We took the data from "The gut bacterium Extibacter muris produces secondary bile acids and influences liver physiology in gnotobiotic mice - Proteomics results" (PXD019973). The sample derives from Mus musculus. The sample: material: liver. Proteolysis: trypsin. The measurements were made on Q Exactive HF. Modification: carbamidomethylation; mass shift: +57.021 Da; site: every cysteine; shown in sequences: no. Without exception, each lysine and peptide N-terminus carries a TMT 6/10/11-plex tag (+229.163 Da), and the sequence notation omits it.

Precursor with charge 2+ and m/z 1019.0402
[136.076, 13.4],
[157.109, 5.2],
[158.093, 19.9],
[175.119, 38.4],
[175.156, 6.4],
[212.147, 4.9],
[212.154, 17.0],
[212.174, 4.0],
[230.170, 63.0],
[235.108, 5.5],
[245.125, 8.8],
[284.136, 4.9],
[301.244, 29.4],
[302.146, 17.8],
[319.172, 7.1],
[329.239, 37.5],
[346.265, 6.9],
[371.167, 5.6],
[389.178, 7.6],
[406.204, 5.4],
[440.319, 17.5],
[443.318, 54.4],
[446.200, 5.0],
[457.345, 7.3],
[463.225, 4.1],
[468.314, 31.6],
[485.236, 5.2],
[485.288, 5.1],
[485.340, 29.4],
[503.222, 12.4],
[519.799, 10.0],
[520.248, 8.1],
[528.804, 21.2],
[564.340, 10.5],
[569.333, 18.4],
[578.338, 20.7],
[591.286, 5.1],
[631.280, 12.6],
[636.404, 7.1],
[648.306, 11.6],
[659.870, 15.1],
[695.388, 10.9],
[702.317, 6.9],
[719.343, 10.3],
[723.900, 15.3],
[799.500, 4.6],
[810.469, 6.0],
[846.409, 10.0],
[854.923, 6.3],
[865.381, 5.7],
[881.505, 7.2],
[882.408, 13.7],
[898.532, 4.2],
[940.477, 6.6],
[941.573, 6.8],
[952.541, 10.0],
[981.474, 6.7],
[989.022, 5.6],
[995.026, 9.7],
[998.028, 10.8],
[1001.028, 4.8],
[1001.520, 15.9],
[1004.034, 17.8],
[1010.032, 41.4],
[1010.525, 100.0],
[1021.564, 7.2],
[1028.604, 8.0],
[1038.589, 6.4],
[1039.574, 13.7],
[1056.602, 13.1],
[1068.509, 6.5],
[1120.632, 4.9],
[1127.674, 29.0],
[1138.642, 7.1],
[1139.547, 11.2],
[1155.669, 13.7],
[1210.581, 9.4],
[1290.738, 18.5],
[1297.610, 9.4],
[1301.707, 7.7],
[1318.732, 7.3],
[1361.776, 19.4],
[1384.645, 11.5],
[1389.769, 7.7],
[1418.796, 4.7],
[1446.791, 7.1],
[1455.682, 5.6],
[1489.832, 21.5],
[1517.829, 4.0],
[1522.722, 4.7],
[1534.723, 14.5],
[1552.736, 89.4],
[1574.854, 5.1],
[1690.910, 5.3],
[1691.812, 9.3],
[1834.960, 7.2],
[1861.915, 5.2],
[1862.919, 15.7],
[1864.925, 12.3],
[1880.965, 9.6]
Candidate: VRPASSAASVYAGAGGSGSR
Confidence: almost certain, 99%
Chemical formula: C82[13C]4H142N27[15N]O29; Mass error: +2.8 ppm; Source protein: Keratin, type I cytoskeletal 18 (Krt18, P05784); Position in protein: 27-46; Taxon: Mus musculus; Precursor neutral mass: 2036.066 Da
Marked peaks: 175.119: y1, 319.172: y3, 406.204: y4, 463.225: y5, 520.248: y6, 591.286: y7, 648.306: y8, 719.343: y9, 882.408: y10, 981.474: y11, 1068.509: y12, 1139.547: y13, 1210.581: y14, 1297.610: y15, 1384.645: y16, 1455.682: y17, 1552.736: y18, 854.923: y19²⁺, 329.239: b1, 485.340: b2, 898.532: b7, 1056.602: b9, 1155.669: b10, 578.338: b10²⁺, 1318.732: b11, 659.870: b11²⁺, 1389.769: b12, 695.388: b12²⁺, 1446.791: b13, 723.900: b13²⁺, 1517.829: b14, 1574.854: b15, 157.109: y1-H2O, 158.093: y1-NH3, 245.125: y2-NH3, 302.146: y3-NH3, 389.178: y4-NH3, 446.200: y5-NH3, 503.222: y6-NH3, 631.280: y8-NH3, 702.317: y9-NH3, 865.381: y10-NH3, 1534.723: y18-H2O, 1691.812: y19-NH3, 846.409: y19-NH3²⁺, 468.314: b2-NH3, 636.404: b4-NH3, 810.469: b6-NH3, 881.505: b7-NH3, 952.541: b8-NH3, 1038.589: b9-H2O, 1039.574: b9-NH3, 1138.642: b10-NH3, 569.333: b10-H2O²⁺, 1301.707: b11-NH3, 301.244: a1, 457.345: a2, 1028.604: a9, 1127.674: a10, 1290.738: a11, 1361.776: a12, 1418.796: a13, 1489.832: a14, 1010.032: parent-H2O²⁺, 1010.525: parent-NH3²⁺, 235.108: int(YA), 485.236: int(PASSAA), 136.076: Imm-Y, 230.170: whole tag